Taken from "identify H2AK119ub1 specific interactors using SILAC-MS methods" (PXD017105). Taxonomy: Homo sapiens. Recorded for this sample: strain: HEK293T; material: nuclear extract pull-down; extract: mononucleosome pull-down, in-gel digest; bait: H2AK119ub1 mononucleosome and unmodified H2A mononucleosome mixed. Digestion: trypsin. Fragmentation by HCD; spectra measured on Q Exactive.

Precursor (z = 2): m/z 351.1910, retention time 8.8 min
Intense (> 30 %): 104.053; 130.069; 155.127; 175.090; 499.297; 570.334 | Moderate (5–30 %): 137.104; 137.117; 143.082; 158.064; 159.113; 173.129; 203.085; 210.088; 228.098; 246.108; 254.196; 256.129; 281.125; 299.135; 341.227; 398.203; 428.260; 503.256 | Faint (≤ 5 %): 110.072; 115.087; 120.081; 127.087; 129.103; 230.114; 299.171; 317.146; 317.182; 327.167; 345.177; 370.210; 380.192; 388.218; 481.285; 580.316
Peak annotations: 155.127 y1 | 254.196 y2 | 341.227 y3 | 428.260 y4 | 499.297 y5 | 570.334 y6 | 203.085 b2 | 137.117 y1-18 | 481.285 y5-18 | 175.090 a2 | 115.087 internal AA-28 | 143.082 internal AA | 228.098 internal ASS-18 | 230.114 internal AAS | 246.108 internal ASS | 317.146 internal AASS | 345.177 internal ASSV | 104.053 immonium M
Candidate: MAASSVK[Label:13C(6)15N(2)] (prob. 99%)
Modified residues: a heavy SILAC label on K7 | Molecular formula: C22[13C]6H52N6[15N]2O10S | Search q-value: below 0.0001 | Protein match: Myb-binding protein 1A (MYBBP1A, Q9BQG0) | Position in protein: 253-259 | Neutral mass: 700.367 Da